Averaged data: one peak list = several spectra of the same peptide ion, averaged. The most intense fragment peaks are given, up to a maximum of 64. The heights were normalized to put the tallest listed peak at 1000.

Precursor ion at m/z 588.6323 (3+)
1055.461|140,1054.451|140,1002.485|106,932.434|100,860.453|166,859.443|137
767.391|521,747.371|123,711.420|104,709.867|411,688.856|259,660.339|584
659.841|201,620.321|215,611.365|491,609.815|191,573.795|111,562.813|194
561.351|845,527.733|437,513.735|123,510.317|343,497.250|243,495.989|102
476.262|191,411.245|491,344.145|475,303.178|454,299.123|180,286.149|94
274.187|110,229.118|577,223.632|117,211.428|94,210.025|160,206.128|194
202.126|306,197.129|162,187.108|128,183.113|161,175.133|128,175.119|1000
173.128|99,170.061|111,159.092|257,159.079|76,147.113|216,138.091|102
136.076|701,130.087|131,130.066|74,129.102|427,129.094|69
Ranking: {"Q[-17.0265]LYHDREEVTVHVR": "secure"}
Backbone bonds with an ion: 9 of 13
Source protein: Ribosomal RNA large subunit methyltransferase M (rlmM, P0ADR6)
Peaks accounted for:
mz,ion
175.119,y1
136.076,Y immonium
611.365,y5
411.245,y3
527.733,b8++
510.317,y4
688.856,y11++
620.321,y10++
562.813,y9++
206.128,y3++
197.129,a2
1055.461,b8 isotope
1054.451,b8
274.187,y2

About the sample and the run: Material from Escherichia coli was analysed. Fragment ions were generated by HCD.